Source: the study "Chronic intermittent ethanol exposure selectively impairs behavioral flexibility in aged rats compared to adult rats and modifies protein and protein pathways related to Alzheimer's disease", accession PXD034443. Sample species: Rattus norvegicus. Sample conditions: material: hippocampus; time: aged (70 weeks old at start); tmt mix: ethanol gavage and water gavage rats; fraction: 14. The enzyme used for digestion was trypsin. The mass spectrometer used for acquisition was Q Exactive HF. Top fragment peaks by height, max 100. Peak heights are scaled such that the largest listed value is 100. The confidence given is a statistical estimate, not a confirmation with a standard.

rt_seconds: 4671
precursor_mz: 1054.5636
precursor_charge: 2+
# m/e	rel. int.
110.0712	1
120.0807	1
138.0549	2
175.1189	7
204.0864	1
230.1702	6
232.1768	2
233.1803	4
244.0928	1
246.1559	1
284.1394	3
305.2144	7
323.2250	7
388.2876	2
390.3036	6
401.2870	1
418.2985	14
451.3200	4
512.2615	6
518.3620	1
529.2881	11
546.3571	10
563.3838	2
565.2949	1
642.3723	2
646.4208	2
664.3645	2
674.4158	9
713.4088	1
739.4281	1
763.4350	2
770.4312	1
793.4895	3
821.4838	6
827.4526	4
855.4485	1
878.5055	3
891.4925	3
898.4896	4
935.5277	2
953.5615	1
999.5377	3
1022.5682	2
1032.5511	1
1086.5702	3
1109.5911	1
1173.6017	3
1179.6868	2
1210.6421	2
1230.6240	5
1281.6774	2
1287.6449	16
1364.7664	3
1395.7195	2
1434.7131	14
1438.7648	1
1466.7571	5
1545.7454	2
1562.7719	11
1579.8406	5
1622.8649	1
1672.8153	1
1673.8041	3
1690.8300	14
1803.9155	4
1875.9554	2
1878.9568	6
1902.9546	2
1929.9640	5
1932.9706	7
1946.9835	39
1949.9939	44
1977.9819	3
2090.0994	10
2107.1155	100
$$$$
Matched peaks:
imm. F 120.08
y1 175.12
y2 246.16
tag ion 305.21
a1 390.30
b1 418.30
y4-NH3 512.26
a2 518.36
y4 529.29
b2 546.36
y5 642.37
a3 646.42
b3 674.42
y6 713.41
y7 770.43
a4 793.49
b4 821.48
y8 827.45
b5 878.51
y9 898.49
b6 935.53
y10 999.54
b7 1022.57
y11 1086.57
b8 1109.59
y12 1173.60
b9 1210.64
y13 1230.62
b10 1281.68
y14 1287.64
b12 1395.72
y15 1434.71
a13 1438.76
b13 1466.76
y16-NH3 1545.75
y16 1562.77
b14 1579.84
y17-H2O 1672.82
y17-NH3 1673.80
y17 1690.83
Likeliest peptide: [TMTpro]-LQQFGGSSTAGGALPWAR, probability 0.99
Precursor error: -0.4 ppm
Bonds covered: 16 of 17
From protein: SH3 and multiple ankyrin repeat domains protein 1 (Shank1, Q9WV48)
Precursor neutral mass: 2107.113 Da
Stretches of unproven order: P15-W16